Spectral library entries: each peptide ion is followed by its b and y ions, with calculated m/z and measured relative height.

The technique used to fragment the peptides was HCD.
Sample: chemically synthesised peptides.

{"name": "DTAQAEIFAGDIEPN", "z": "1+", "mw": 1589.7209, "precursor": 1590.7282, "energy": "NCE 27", "peaks": [[230.114,44,"y2"],[416.178,14,"b4"],[487.215,36,"b5"],[616.257,96,"b6"],[729.341,100,"b7"],[862.394,23,"y8"],[876.410,67,"b8"],[947.447,67,"b9"],[1004.468,24,"b10"],[1119.495,46,"b11"],[1232.579,27,"b12"]]}

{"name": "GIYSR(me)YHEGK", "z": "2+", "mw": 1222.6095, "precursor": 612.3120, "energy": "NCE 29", "peaks": [[147.113,11,"y1"],[171.113,10,"b2"],[204.134,81,"y2"],[333.177,57,"y3"],[334.176,8,"b3"],[445.728,7,"y7^2+"],[446.227,35,"b7^2+"],[470.236,8,"y4"],[510.749,73,"b8^2+"],[527.259,70,"y8^2+"],[539.259,57,"b9^2+"],[591.325,8,"b5"],[633.299,7,"y5"],[754.388,28,"b6"],[803.416,6,"y6"],[890.448,27,"y7"],[891.447,98,"b7"],[1020.490,100,"b8"],[1053.511,47,"y8"],[1077.511,18,"b9"]]}

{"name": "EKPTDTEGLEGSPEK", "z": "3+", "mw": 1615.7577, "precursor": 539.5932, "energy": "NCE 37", "peaks": [[147.113,17,"y1"],[258.145,14,"b2"],[276.155,9,"y2"],[286.140,3,"b5^2+"],[355.198,8,"b3"],[373.208,100,"y3"],[460.240,15,"y4"],[517.262,61,"y5"],[571.272,6,"b5"],[646.304,76,"y6"],[671.312,1,"b13^2+"],[672.320,6,"b6"],[759.388,11,"y7"],[801.362,2,"b7"],[816.410,32,"y8"],[858.384,19,"b8"],[945.452,3,"y9"],[971.468,3,"b9"]]}

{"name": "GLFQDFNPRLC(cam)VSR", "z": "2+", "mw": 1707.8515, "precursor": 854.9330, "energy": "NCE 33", "peaks": [[171.113,6,"b2"],[175.119,26,"y1"],[262.151,5,"y2"],[318.181,8,"b3"],[361.219,4,"y3"],[444.248,10,"y7^2+"],[446.240,1,"b4"],[501.269,4,"y8^2+"],[521.250,8,"y4"],[561.267,3,"b5"],[574.803,100,"y9^2+"],[632.317,5,"y10^2+"],[634.334,9,"y5"],[696.346,3,"y11^2+"],[708.335,2,"b6"],[724.361,1,"b12^2+"],[769.880,6,"y12^2+"],[822.378,2,"b7"],[826.422,1,"y13^2+"],[887.488,4,"y7"],[1075.532,3,"b9"],[1188.616,1,"b10"],[1348.647,1,"b11"],[1447.715,2,"b12"],[1534.747,5,"b13"]]}

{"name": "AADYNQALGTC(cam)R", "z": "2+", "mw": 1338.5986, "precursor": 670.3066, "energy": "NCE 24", "peaks": [[143.081,10,"b2"],[175.119,5,"y1"],[258.108,32,"b3"],[335.150,15,"y2"],[421.172,9,"b4"],[436.197,13,"y3"],[460.224,4,"y8^2+"],[493.219,100,"y4"],[535.215,11,"b5"],[541.756,10,"y9^2+"],[599.269,11,"y10^2+"],[606.303,59,"y5"],[634.788,4,"y11^2+"],[663.273,15,"b6"],[677.340,68,"y6"],[734.310,17,"b7"],[805.398,36,"y7"],[847.394,11,"b8"],[904.416,2,"b9"],[919.441,55,"y8"],[1005.464,2,"b10"],[1082.505,14,"y9"],[1197.532,14,"y10"]]}

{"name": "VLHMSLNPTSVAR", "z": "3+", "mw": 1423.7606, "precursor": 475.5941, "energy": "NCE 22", "peaks": [[213.160,4,"b2"],[246.156,7,"y2"],[315.682,100,"y6^2+"],[341.191,3,"b6^2+"],[345.224,10,"y3"],[350.219,11,"b3"],[372.704,6,"y7^2+"],[398.213,18,"b7^2+"],[432.257,73,"y4"],[446.739,5,"b8^2+"],[481.259,4,"b4"],[497.263,9,"b9^2+"],[533.304,27,"y5"],[568.291,11,"b5"],[606.811,3,"y11^2+"],[630.357,61,"y6"],[663.353,12,"y12^2+"],[681.375,21,"b6"],[795.418,54,"b7"]]}

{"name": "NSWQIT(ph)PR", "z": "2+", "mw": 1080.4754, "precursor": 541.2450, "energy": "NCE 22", "peaks": [[175.119,13,"y1"],[202.082,47,"b2"],[272.172,60,"y2"],[388.162,53,"b3"],[440.707,91,"y6^2+"],[453.186,79,"y3"],[484.223,15,"y7^2+"],[516.220,28,"b4"],[566.270,90,"y4"],[629.304,17,"b5"],[694.328,100,"y5"],[880.408,91,"y6"]]}